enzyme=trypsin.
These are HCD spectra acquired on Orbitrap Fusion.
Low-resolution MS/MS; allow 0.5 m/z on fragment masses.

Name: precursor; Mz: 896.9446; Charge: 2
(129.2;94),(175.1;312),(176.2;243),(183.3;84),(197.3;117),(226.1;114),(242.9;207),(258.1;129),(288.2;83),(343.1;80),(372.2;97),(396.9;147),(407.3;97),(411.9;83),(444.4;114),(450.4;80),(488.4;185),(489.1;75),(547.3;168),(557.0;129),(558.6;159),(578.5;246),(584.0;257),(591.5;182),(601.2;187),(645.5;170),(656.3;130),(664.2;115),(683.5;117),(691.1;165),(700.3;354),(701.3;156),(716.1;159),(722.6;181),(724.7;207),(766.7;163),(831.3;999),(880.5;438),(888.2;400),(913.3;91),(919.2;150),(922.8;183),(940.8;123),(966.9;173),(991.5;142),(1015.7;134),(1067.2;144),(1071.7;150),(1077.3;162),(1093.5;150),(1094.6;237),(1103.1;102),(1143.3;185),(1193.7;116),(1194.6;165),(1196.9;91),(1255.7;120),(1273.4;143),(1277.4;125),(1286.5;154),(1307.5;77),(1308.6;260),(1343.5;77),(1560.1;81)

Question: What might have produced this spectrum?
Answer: {"NQENNTTKYPDIISR": 0.99}

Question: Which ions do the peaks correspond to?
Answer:
175.1 → y1
226.1 → b2-NH3
242.9 → b2
372.2 → b3
488.4 → y4
547.3 → b9 2+ or y9 2+
700.3 → y6
888.2 → precursor-H2O 2+
913.3 → b8-NH3
991.5 → y8
1093.5 → b9
1193.7 → y10
1307.5 → y11

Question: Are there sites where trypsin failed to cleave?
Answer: 1 found, after K8.

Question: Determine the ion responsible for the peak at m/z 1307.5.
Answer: m/z: 1307.5 | Ion: y11 | Description: the last 11 residues (NTTKYPDIISR), charge 1+